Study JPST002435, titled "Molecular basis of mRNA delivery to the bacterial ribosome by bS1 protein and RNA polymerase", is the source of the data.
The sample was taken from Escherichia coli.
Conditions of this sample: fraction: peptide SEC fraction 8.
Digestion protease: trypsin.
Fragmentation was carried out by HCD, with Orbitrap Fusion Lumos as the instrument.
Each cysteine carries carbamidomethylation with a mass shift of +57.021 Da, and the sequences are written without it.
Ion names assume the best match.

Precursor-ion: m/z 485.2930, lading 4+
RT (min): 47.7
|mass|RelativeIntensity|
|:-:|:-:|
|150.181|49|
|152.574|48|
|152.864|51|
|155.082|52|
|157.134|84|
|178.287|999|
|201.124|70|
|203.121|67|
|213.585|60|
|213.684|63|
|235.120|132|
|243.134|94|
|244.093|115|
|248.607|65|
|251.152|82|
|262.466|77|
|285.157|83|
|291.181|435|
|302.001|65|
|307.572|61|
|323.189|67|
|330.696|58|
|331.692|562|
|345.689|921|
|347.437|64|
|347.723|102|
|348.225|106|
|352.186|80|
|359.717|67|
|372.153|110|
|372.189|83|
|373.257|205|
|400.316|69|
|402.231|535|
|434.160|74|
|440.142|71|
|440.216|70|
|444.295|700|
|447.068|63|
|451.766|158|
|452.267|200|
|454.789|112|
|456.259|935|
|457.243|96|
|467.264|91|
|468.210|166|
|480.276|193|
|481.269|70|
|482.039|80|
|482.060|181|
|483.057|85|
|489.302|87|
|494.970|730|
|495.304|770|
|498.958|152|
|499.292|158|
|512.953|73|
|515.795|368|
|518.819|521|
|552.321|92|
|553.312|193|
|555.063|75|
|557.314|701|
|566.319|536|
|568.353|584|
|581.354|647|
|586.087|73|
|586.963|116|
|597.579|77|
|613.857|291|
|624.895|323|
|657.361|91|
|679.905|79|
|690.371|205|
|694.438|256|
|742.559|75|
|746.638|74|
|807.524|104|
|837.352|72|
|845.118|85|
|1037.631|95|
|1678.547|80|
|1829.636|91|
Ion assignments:
373.26: y3
444.30: y4
581.35: y5
291.18: y5++
694.44: y6
347.72: y6++
807.52: y7
454.79: y8++
518.82: y10++
568.35: y11++
624.90: y12++
494.97: y14+++
456.26: b4
553.31: b5
690.37: b6
345.69: b6++
402.23: b7++
451.77: b8++
480.28: b9++
515.80: b10++
566.32: b11++
498.96: b14+++
557.31: b11-H2O++
613.86: b12-H2O++
235.12: internal PH
243.13: internal IE
251.15: internal HL
495.30: y14+++ isotope
499.29: b14+++ isotope
Possible sequences:
1) RGIEPHLVGATILHAVVR, probability 0.99
Mods: none | Calculated mass: 1937.1323 Da | Bond coverage: 12 of 17 | Measured neutral mass: 1937.143 Da